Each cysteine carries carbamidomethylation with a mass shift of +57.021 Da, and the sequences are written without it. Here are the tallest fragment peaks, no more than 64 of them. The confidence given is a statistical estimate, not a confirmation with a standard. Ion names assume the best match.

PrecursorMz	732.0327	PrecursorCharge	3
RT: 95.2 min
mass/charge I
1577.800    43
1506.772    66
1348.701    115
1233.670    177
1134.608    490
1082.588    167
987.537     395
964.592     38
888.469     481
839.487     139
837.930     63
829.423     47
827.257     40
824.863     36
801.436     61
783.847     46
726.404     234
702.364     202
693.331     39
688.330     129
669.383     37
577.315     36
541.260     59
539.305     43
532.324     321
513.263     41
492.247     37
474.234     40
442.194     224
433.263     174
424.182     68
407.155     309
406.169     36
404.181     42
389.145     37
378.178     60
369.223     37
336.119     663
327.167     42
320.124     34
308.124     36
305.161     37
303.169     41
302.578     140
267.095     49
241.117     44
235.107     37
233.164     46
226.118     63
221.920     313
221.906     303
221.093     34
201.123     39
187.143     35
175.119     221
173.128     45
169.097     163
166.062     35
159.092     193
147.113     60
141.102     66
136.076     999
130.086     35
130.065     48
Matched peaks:
| m/z | ion |
|---|---|
| 175.12 | y1 |
| 539.31 | y4 |
| 702.36 | y5 |
| 801.44 | y6 |
| 888.47 | y7 |
| 987.54 | y8 |
| 1134.61 | y9 |
| 1233.67 | y10 |
| 1348.70 | y11 |
| 1506.77 | y13 |
| 1577.80 | y14 |
| 837.93 | y15++ |
| 336.12 | b3 |
| 407.16 | b4 |
| 688.33 | b7 |
| 829.42 | y15-NH3++ |
| 389.15 | b4-H2O |
| 308.12 | a3 |
| 141.10 | internal PA-CO |
| 169.10 | internal PA |
| 221.09 | internal GY |
| 226.12 | internal PAG |
| 235.11 | internal YA |
| 327.17 | internal PAGT |
| 442.19 | internal PAGTD |
| 541.26 | internal PAGTDV |
| 136.08 | immonium Y |
Best match: DGYAIPAGTDVFVSVYNLHR
ID confidence: very strong, 99%
Modifications: none; Elemental formula: C100H148N26O30; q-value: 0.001; From protein: Cytochrome P450 97B2 (KK1_025378, A0A151SCY3); Protein positions: 411-430; Taxon: Cajanus cajan; Peptide ends: one end was not made by the enzyme

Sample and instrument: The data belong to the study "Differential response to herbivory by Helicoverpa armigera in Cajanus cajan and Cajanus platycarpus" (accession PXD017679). Species of origin: Cajanus cajan. Experimental condition: material: leaf. The peptides come from proteins digested with trypsin. The instrument was Q Exactive HF.